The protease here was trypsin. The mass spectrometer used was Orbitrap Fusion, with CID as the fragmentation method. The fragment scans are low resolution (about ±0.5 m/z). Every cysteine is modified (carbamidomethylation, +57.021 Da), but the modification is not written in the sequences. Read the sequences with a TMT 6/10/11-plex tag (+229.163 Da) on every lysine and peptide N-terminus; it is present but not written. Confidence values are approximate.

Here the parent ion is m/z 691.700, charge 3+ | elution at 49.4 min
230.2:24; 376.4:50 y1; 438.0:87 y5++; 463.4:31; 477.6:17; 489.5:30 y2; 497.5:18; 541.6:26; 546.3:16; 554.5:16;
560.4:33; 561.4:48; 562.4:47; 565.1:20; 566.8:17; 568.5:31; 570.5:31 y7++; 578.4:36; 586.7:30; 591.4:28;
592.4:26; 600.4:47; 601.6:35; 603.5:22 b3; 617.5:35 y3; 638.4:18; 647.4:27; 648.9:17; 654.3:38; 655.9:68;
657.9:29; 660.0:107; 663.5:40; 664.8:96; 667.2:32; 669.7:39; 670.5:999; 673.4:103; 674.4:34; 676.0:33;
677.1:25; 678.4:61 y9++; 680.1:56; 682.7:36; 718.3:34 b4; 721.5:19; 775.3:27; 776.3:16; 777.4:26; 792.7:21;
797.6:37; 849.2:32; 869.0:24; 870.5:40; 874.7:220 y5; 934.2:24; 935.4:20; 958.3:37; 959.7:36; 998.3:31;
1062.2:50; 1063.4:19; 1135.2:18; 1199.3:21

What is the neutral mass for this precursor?
2072.078 Da, where the mass equals 3 times (m/z − 1.00728).

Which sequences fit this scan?
M(+15.99)LLDSEQHPCQLK - 0.99